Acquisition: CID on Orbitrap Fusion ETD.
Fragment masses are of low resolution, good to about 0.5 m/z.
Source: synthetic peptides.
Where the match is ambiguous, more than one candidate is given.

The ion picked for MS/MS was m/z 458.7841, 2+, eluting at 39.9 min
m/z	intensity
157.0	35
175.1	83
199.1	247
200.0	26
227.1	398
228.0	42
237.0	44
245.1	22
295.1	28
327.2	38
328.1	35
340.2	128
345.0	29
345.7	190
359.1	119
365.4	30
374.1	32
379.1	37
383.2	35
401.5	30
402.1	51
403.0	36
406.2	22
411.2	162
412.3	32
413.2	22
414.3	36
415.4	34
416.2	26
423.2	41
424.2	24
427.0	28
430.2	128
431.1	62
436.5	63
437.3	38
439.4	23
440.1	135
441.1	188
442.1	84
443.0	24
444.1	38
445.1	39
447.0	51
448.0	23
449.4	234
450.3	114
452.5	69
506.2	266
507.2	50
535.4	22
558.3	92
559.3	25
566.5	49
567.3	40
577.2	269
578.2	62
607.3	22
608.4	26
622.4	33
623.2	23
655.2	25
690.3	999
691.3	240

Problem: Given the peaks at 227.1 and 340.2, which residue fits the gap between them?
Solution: With a residue mass of 113.1, leucine or isoleucine (L/I) matches the gap of 113.1.

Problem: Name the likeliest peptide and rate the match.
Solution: IIIAFPRS, 0.99

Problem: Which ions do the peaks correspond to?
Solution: 199.1 is a(2) | 227.1 is b(2) | 340.2 is b(3) | 345.7 is y(6)(2+) | 359.1 is y(3) | 411.2 is b(4) | 412.3 is b(4) 13C | 506.2 is y(4) | 507.2 is y(4) 13C | 558.3 is b(5) | 577.2 is y(5) | 578.2 is y(5) 13C | 690.3 is y(6) | 691.3 is y(6) 13C